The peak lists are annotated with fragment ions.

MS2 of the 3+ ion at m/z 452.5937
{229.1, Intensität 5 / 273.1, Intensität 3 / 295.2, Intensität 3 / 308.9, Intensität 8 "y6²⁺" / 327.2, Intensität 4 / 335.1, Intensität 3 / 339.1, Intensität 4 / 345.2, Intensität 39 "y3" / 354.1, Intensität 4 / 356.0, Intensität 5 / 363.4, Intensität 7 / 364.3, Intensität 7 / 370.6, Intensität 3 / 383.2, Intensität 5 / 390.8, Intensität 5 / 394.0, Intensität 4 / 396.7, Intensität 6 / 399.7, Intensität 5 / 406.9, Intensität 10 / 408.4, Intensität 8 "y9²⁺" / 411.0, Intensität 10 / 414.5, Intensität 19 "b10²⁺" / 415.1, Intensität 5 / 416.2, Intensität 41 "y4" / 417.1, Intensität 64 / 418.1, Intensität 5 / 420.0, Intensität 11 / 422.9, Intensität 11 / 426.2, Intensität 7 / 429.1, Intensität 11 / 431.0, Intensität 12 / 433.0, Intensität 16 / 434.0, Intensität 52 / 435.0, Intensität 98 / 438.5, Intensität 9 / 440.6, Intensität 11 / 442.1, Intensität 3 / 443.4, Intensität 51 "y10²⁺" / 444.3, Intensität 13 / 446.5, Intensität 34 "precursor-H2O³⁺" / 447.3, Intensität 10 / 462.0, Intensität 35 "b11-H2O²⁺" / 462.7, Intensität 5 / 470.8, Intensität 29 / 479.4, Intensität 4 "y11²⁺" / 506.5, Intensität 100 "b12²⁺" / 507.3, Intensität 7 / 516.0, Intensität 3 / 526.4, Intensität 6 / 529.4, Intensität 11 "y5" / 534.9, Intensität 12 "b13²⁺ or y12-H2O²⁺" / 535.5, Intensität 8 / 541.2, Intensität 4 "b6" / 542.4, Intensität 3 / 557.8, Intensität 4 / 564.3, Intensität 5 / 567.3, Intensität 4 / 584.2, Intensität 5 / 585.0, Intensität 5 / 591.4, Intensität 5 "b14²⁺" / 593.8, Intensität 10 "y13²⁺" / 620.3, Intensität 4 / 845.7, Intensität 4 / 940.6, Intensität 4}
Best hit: VAVEAAAGASIAGIR
Confidence in the match: 99%
Next best: -
Elemental formula: C58H102N18O19
Monoisotopic mass: 1354.7569 Da
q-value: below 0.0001
Neutral mass: 1354.759 Da

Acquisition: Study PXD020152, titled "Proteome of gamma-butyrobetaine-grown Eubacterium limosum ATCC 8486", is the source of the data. Origin (species): Eubacterium limosum. Conditions of this sample: strain: ATCC 8486; genome: CP019962.1; material: cells; treatment: gamma-butyrobetaine as growth substrate; dose: 50 mM; medium: defined anaerobic low salt medium. Proteins were cut into peptides with trypsin. Instrument | Orbitrap Fusion. MS2 resolution: low (0.5 m/z tolerance).